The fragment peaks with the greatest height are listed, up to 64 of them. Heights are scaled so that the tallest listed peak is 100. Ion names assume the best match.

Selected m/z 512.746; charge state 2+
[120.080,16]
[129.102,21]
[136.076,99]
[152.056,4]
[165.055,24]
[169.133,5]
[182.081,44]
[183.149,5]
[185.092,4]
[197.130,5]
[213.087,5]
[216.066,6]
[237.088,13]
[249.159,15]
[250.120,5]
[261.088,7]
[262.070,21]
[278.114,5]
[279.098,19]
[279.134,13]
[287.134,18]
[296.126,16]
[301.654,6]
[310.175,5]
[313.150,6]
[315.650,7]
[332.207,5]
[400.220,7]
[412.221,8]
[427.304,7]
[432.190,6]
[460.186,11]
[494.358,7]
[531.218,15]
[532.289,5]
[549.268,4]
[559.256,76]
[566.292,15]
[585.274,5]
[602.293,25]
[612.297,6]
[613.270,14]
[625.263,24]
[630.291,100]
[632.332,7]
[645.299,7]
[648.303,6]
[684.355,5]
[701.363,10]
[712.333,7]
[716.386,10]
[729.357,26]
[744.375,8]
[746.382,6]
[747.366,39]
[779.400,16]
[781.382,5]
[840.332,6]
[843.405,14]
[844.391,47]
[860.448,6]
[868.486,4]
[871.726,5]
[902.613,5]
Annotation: y1 +Y 182.081 | y2 +N 296.126 | y5 +M[Oxidation]AV 613.270 | b2 +VP 197.130 | b4 +TN 412.221 | b5 +M[Oxidation] 559.256 | b6 +A 630.291 | b7 +V 729.357 | b8 +N 843.405 | y2-H2O 278.114 | y2-NH3 279.098 | y5-CH4SO 549.268 | b6-CH4SO 566.292 | b7-NH3 712.333 | a2 169.133 | a7 701.363 | PTN internal 313.150 | NM[Oxidation]AV internal 432.190 | PTNM[Oxidation] internal 460.186 | imm Y 136.076
Peptide: VPTNM[Oxidation]AVNY
Estimated confidence: very high
Modifications: oxidation on M5; Theoretical neutral mass: 1023.4695 Da; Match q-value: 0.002; Protein match: Splicing factor C9orf78 (C9orf78, Q9NZ63); Residues: 213-221; Species: Homo sapiens; Precursor neutral mass: 1023.477 Da; Order not shown by the fragments: V1-P2, T3-N4

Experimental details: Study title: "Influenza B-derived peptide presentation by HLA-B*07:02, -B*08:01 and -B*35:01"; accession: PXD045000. Origin (species): Homo sapiens. Experimental condition: strain: C1R.B*35:01; material: B-lymphoblastoid cells; genotype: transfected with HLA-B*35:01; treatment: uninfected; extract: HLA class I peptides immunopurified with W6/32 antibody; fraction: pool 3. The spectra come from peptides that were not subjected to protease digestion. These spectra were measured on Q Exactive.